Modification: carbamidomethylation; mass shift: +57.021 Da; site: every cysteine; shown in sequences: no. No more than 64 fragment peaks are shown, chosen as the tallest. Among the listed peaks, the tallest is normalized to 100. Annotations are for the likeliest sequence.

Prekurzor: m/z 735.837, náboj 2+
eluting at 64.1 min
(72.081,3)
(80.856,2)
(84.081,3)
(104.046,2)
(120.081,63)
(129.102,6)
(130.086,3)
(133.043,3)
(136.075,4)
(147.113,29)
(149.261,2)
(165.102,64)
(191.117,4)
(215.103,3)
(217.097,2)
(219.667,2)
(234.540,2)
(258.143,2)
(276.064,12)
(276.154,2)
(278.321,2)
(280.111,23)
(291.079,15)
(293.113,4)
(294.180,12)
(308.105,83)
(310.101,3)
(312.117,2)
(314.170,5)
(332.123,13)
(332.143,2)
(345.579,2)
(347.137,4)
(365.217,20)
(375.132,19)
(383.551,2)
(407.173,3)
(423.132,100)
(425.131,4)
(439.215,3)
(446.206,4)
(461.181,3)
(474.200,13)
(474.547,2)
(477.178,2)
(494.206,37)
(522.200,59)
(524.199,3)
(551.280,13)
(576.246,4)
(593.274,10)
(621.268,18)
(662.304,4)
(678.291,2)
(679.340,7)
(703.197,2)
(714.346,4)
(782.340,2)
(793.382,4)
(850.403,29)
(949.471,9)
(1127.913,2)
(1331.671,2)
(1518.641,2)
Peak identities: 72.081 -> immonium V, 84.081 -> immonium K-NH3, 120.081 -> immonium F, 129.102 -> y1-H2O, 130.086 -> y1-NH3, 133.043 -> immonium C(cam), 147.113 -> y1, 215.103 -> int(DV), 276.064 -> int(CD), 280.111 -> a2, 294.180 -> y2, 308.105 -> b2, 314.170 -> int(DVV), 365.217 -> y3, 375.132 -> int(CDV), 423.132 -> b3, 474.200 -> int(CDVV), 494.206 -> a4, 522.200 -> b4, 551.280 -> y5, 593.274 -> a5, 621.268 -> b5, 662.304 -> y12(2+), 678.291 -> b6, 679.340 -> y6, 793.382 -> y7, 850.403 -> y8, 949.471 -> y9
Match: FCDVVGNQGEAFK - 99%
Modified residues: only the fixed ones | Calculated mass: 1469.6609 Da | Matched intensity: 77% | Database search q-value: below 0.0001 | Protein: Fatty acid synthase subunit beta, fungi type (CNAG_02099, J9VVH4) | Protein positions: 1320-1332 | Taxon: Cryptococcus neoformans | Order not shown by the fragments: G9-E10

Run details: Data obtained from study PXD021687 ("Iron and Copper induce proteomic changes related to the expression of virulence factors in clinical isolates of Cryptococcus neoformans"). Organism: Cryptococcus neoformans VNI. The study asks how combined iron and copper exposure changes the cytoplasmic proteome of two clinical isolates of Cryptococcus neoformans var. grubii VNI with high and low pathogenicity. Each isolate was grown in minimal medium with or without 50 µM iron plus 500 µM copper, in four biological replicates, and the conditions were compared by label-free quantitative proteomics. Sample details: strain: clinical isolate 2807 (VNI); material: cytoplasmic protein extract of yeast cells; medium: minimal medium. The proteins had been digested by trypsin. MS/MS acquired on Q Exactive HF.